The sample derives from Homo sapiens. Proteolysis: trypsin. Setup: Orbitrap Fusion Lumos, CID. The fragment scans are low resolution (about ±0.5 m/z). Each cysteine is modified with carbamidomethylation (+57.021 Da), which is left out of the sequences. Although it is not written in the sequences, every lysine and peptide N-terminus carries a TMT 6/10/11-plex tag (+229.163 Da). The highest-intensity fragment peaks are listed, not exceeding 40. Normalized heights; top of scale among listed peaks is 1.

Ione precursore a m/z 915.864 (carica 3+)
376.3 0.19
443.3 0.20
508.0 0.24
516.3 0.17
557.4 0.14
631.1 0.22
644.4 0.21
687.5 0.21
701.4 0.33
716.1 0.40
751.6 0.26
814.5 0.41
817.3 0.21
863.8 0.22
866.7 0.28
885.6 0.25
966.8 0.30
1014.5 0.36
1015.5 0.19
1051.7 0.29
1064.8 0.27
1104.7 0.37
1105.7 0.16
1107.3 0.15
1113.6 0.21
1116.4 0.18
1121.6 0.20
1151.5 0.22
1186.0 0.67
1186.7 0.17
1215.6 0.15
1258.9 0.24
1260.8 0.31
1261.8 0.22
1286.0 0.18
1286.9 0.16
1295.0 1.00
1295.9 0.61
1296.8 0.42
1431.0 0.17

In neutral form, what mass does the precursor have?
Neutral mass = 3 × (m/z − 1.00728) = 2744.570 Da.

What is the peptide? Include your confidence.
SGAAQGLAEVMAGLGVEKLEK - near certain

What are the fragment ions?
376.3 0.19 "y1"
443.3 0.20 "b8++"
508.0 0.24 "b9++"
516.3 0.17 "b4"
557.4 0.14 "b10++"
631.1 0.22 "y7++"
644.4 0.21 "b5"
687.5 0.21 "n/a"
701.4 0.33 "b6 or y16+++"
716.1 0.40 "y9++"
751.6 0.26 "y10++"
814.5 0.41 "b7"
817.3 0.21 "y11++"
863.8 0.22 "n/a"
866.7 0.28 "y12++"
885.6 0.25 "b8"
966.8 0.30 "y14++"
1014.5 0.36 "b9"
1015.5 0.19 "b9 13C"
1051.7 0.29 "y16++"
1064.8 0.27 "b18++"
1104.7 0.37 "y5"
1105.7 0.16 "y5 13C"
1107.3 0.15 "n/a"
1113.6 0.21 "b10"
1116.4 0.18 "n/a"
1121.6 0.20 "n/a"
1151.5 0.22 "y18++"
1186.0 0.67 "b20++"
1186.7 0.17 "y19++"
1215.6 0.15 "y20++"
1258.9 0.24 "n/a"
1260.8 0.31 "y7"
1261.8 0.22 "y7 13C"
1286.0 0.18 "n/a"
1286.9 0.16 "n/a"
1295.0 1.00 "n/a"
1295.9 0.61 "n/a"
1296.8 0.42 "n/a"
1431.0 0.17 "y9"

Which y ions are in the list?
y1, y5, y7, y9, y10, y11, y12, y14, y16, y18, y19 and y20.

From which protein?
Stalled ribosome sensor GCN1 (GCN1, Q92616), residues 1714 to 1734.